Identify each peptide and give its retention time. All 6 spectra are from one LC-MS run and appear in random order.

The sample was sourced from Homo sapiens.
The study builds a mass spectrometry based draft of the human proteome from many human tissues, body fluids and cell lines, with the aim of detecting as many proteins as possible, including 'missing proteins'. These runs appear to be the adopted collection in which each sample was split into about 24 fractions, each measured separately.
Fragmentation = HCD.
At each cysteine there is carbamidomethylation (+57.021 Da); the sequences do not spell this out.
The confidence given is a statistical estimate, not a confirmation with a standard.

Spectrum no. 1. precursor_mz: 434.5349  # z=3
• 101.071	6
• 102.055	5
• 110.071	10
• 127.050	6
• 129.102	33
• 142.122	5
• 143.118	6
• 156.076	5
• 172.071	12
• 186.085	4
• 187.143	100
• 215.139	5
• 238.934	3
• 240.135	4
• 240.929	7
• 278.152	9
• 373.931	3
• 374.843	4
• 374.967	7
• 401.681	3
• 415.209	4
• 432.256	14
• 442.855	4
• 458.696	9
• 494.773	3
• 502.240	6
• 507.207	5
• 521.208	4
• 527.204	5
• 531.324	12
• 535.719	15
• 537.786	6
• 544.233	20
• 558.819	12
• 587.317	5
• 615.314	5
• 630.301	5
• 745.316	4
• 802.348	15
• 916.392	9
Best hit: TIGNNGDQSHKM
Conf.: 99%
Assignments: Q immonium = 101.071 | H immonium = 110.071 | internal-GN = 172.071 | a2 = 187.143 | b2 = 215.139 | y2 = 278.152 | y7++ = 401.681 | y3 = 415.209 | y8++ = 458.696 | y4 = 502.240 | y9-NH3++ = 507.207 | y10-NH3++ = 535.719 | y10++ = 544.233 | y5 = 630.301 | y6 = 745.316 | y7 = 802.348 | y8 = 916.392
Recorded at 17.8 min

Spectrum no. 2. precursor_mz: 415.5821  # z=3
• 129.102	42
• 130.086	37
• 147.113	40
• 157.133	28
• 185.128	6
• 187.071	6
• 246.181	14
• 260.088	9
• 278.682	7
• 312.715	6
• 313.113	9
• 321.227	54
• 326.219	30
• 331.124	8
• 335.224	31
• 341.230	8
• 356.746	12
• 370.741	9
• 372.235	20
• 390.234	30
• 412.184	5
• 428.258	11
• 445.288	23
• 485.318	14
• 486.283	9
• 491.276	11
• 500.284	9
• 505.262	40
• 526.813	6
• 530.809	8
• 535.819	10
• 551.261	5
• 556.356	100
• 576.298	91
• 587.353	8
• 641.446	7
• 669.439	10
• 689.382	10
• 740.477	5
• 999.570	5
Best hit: AIRSKIADGSVK
Conf.: 99%
Assignments: y1-H2O = 129.102 | y1-NH3 = 130.086 | y1 = 147.113 | a2 = 157.133 | b2 = 185.128 | internal-AD = 187.071 | y2 = 246.181 | internal-DGS = 260.088 | b5++ = 278.682 | b6-H2O++ = 326.219 | internal-ADGS = 331.124 | b6++ = 335.224 | b3 = 341.230 | b7++ = 370.741 | internal-RSK = 372.235 | y4 = 390.234 | b4 = 428.258 | internal-IRSK = 485.318 | b10-H2O++ = 491.276 | b10++ = 500.284 | y5 = 505.262 | y10++ = 530.809 | b5 = 556.356 | y6 = 576.298 | y11++ = 587.353 | a6 = 641.446 | b6 = 669.439 | y7 = 689.382 | b7 = 740.477
Recorded at 22.9 min

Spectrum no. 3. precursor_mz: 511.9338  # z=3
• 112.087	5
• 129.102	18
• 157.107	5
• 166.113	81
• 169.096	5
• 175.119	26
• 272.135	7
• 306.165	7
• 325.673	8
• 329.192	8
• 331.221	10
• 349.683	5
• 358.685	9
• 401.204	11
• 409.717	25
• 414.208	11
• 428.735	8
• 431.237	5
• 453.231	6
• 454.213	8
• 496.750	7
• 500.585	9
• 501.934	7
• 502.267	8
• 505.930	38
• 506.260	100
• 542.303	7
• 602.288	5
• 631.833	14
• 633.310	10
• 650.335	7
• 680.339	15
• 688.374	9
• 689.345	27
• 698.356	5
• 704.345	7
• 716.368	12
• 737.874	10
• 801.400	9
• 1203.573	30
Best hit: RDAAKSSPAFGDRR
Conf.: 99%
Assignments: R-NH3 immonium = 112.087 | y1-H2O = 157.107 | y2++ = 166.113 | internal-PA = 169.096 | y1 = 175.119 | b2 = 272.135 | b6-H2O++ = 306.165 | y5++ = 325.673 | y2 = 331.221 | b7-H2O++ = 349.683 | b7++ = 358.685 | y7-NH3++ = 401.204 | y7++ = 409.717 | b4 = 414.208 | y8++ = 453.231 | y9++ = 496.750 | parent-H2O+++ = 505.930 | parent-NH3+++ = 506.260 | b5 = 542.303 | b12++ = 602.288 | y12++ = 631.833 | y5-NH3 = 633.310 | y5 = 650.335 | b13++ = 680.339 | a7 = 688.374 | y13++ = 689.345 | b7-H2O = 698.356 | y6-NH3 = 704.345 | b7 = 716.368 | y7-NH3 = 801.400 | b12 = 1203.573
Recorded at 18.6 min

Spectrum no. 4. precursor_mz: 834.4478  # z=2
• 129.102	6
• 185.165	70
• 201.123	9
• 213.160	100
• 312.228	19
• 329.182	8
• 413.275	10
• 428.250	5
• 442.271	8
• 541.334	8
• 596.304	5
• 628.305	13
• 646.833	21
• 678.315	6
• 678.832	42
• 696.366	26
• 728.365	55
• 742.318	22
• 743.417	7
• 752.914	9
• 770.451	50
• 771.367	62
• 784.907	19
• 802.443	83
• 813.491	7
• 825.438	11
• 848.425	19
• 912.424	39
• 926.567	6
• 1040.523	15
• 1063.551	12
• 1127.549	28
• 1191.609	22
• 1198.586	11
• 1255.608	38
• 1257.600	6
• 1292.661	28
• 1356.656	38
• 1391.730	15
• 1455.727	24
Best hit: VIVTGASKGIGREM(+15.99)AY
Conf.: 90%
Assignments: a2 = 185.165 | internal-VT = 201.123 | b2 = 213.160 | b3 = 312.228 | internal-VTGA = 329.182 | b4 = 413.275 | b6 = 541.334 | y12++ = 628.305 | y13-CH4SO++ = 646.833 | y6-CH4SO = 678.315 | y13++ = 678.832 | y14-CH4SO++ = 696.366 | y14++ = 728.365 | y6 = 742.318 | y15-CH4SO++ = 752.914 | y15++ = 784.907 | parent-CH4SO++ = 802.443 | parent-H2O++ = 825.438 | y8-CH4SO = 848.425 | y8 = 912.424 | b10 = 926.567 | y9 = 1040.523 | y10-CH4SO = 1063.551 | y10 = 1127.549 | y12-CH4SO = 1191.609 | y11 = 1198.586 | y12 = 1255.608 | y13-CH4SO = 1292.661 | y13 = 1356.656 | y14-CH4SO = 1391.730 | y14 = 1455.727
Recorded at 33.1 min

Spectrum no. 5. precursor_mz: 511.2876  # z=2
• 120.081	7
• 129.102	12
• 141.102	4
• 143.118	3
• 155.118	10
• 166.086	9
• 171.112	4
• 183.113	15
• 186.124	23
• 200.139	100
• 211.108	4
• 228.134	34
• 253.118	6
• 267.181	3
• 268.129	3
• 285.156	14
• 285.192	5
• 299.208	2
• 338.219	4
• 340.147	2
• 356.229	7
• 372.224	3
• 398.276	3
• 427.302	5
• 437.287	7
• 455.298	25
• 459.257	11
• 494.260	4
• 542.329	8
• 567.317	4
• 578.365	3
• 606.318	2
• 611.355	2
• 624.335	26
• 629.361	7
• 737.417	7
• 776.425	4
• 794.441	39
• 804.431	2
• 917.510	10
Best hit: NLGIGKVSSF
Conf.: 99%
Assignments: F immonium = 120.081 | internal-LG-CO = 143.118 | y1 = 166.086 | internal-LG = 171.112 | internal-GK = 186.124 | a2 = 200.139 | b2-NH3 = 211.108 | b2 = 228.134 | y2 = 253.118 | b3-NH3 = 268.129 | b3 = 285.156 | internal-GKV = 285.192 | internal-IGK = 299.208 | y3 = 340.147 | internal-GIGK = 356.229 | internal-GKVS = 372.224 | internal-IGKV = 398.276 | y5 = 567.317 | y6 = 624.335 | y7 = 737.417 | y8-H2O = 776.425 | y8 = 794.441
Recorded at 47.1 min

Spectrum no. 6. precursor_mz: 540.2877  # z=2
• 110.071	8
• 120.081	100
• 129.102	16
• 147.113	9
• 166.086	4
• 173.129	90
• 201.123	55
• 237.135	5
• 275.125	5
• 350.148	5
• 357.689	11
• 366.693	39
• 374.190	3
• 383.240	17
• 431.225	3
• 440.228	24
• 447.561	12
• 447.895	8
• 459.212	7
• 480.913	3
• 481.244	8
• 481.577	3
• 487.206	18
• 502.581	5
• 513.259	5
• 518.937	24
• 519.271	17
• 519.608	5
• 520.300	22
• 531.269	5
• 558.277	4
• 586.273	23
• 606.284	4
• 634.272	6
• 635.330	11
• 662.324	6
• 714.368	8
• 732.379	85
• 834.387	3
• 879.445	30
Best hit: SLFPDHHVK
Conf.: 90%
Assignments: H immonium = 110.071 | F immonium = 120.081 | y1-H2O = 129.102 | y1 = 147.113 | a2 = 173.129 | b2 = 201.123 | internal-HV = 237.135 | internal-HH = 275.125 | internal-PDH = 350.148 | y6-H2O++ = 357.689 | y6++ = 366.693 | y3 = 383.240 | y7-H2O++ = 431.225 | y7++ = 440.228 | internal-PDHH = 487.206 | y4 = 520.300 | internal-PDHHV = 586.273 | y5 = 635.330 | y6-H2O = 714.368 | y6 = 732.379 | b7 = 834.387 | y7 = 879.445
Recorded at 29.9 min